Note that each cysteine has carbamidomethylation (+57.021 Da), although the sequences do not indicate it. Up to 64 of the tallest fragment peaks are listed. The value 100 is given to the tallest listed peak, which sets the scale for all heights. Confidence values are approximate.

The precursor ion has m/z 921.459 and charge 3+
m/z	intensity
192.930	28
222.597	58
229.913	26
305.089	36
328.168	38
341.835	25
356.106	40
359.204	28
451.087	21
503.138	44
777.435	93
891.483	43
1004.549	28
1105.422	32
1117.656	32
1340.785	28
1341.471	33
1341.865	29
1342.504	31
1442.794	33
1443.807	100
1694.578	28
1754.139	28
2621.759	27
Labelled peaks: b3-17 356.11, y3 359.20, y7 777.44, y8 891.48, y9 1004.55, y10 1117.66, y13 1442.79
Possible identities:
1. QEDMPFTAEGITPDIIINPHAIPSR	90%
Modifications: none; Elemental formula: C122H192N32O39S; Monoisotopic mass: 2761.3745 Da; Explained intensity: 33%; Measured neutral mass: 2761.355 Da

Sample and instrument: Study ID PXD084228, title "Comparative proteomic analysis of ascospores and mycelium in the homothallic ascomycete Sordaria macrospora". Organism: Sordaria macrospora. Sample conditions: genotype: wild type; medium: SWG medium. Proteins were digested with trypsin. The instrument in this experiment was Q Exactive HF; ions were fragmented by HCD.